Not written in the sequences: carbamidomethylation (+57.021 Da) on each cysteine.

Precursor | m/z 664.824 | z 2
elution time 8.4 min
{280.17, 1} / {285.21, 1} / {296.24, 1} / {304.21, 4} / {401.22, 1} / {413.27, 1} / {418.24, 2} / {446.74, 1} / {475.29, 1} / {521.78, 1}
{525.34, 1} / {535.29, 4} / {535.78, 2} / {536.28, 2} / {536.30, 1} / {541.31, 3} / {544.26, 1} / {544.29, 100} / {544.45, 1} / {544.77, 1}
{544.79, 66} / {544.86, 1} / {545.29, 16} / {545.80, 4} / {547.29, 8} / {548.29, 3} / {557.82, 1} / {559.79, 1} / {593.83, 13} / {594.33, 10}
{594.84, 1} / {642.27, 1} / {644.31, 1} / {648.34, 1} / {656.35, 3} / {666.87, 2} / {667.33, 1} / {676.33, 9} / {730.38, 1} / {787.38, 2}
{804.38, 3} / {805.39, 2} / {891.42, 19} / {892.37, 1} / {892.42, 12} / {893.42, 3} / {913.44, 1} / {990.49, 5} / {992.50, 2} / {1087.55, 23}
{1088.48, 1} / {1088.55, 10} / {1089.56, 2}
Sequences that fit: {"AAVPVSQEENER": "99%"}
Modified residues: none
Theoretical neutral mass: 1327.6368 Da
Explained intensity: 54%
Cleavages seen: 9 of 11
Protein: Vacuolar transporter chaperone complex subunit 2 (VTC2, P43585)
Organism: Saccharomyces cerevisiae
Observed mass: 1327.633 Da
Peptide ends: one end was not made by the enzyme
Peak annotations: {"304.21": "y2", "418.24": "y3", "535.29": "y9-H2O^2", "544.29": "y9^2", "547.29": "y4", "548.29": "y4 13C", "593.83": "y10^2", "676.33": "y5", "804.38": "y6", "805.39": "y6 13C", "891.42": "y7", "892.37": "y7 13C", "990.49": "y8", "1087.55": "y9", "1088.48": "y9 13C"}

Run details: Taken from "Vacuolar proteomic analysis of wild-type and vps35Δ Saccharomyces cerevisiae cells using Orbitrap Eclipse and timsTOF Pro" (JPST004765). Sample organism: Saccharomyces cerevisiae. Label-free proteomics of vacuoles isolated from wild-type and vps35Δ (retromer-deficient) Saccharomyces cerevisiae BY4741 cells harvested at stationary phase. The aim is to identify retromer cargoes that accumulate on vacuoles when retromer fails and that promote vacuolar membrane curvature linked to lipid droplet degradation. Sample conditions: strain: BY4741; material: isolated vacuoles; genotype: wild type; time: stationary phase. The protease used was trypsin. Low-resolution MS/MS; allow 0.5 m/z on fragment masses.